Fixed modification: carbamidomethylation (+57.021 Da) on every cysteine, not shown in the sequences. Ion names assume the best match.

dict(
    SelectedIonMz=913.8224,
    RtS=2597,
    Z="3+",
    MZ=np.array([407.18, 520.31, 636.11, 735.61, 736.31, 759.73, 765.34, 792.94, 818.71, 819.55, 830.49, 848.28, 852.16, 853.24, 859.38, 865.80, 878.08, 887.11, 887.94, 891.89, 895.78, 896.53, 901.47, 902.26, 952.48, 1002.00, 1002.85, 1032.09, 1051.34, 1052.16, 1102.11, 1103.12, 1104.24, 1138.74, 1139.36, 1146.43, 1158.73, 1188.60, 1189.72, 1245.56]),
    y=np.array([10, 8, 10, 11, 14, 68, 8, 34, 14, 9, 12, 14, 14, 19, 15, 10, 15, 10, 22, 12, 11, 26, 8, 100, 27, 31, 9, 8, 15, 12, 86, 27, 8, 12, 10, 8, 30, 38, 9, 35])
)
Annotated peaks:
y_9: 901.47
y_16^2+: 848.28
y_18^2+: 952.48
y_19^2+: 1002.00
y_21^2+: 1102.11
y_22^2+: 1158.73
y_23^3+: 818.71
b_4-NH3: 407.18
b_5-NH3: 520.31
b_19-H2O^2+: 1032.09
b_22-H2O^2+: 1138.74
b_23-H2O^2+ or b_23-NH3^2+: 1188.60
Best candidate: QGTHITVVAHSR[+0.9840]PVGHCLEAAAVLSK (30%)
Neutral mass: 2738.445 Da

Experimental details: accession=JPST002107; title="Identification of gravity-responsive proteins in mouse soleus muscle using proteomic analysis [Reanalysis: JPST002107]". The sample comes from Mus musculus. The digest was prepared with trypsin. Instrument and fragmentation method: LTQ Orbitrap Elite, CID. The fragment scans are low resolution (about ±0.5 m/z).